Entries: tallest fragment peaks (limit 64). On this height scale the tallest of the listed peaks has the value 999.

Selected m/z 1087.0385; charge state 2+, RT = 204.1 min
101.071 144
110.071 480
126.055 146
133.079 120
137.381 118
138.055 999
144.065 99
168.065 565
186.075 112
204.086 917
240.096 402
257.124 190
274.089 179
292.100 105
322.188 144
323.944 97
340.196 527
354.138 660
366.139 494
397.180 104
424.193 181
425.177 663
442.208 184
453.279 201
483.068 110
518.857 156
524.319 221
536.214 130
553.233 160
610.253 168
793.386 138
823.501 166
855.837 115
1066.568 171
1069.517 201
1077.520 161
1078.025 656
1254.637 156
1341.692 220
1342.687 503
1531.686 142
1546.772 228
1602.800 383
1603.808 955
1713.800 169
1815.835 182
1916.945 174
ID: QQNAQGGFSSTQDTVVALHAL via the M+1 peak (confidence 0.90)
Molecular formula: C92H146N28O33
Monoisotopic mass: 2171.0607 Da
Share of listed intensity explained: 59%
Cleavages seen: 9 of 20
Fragment annotation: 101.071 a1, 110.071 Imm-H, 240.096 b2-NH3, 257.124 b2, 322.188 y3-H2O, 340.196 y3, 354.138 b3-NH3, 424.193 b4-H2O, 425.177 b4-NH3, 442.208 b4, 453.279 y4, 524.319 y5, 553.233 b5-NH3, 610.253 b6-NH3, 793.386 y16-NH3^2, 823.501 y8, 1066.568 y10, 1077.520 p-H2O^2, 1078.025 p-NH3^2, 1341.692 y13, 1342.687 y13 iso1, 1531.686 b15-H2O, 1602.800 y16, 1603.808 y16 iso1, 1815.835 b18-NH3

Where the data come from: Sample organism: Homo sapiens. The sample: fraction: 05. Acquired with HCD fragmentation.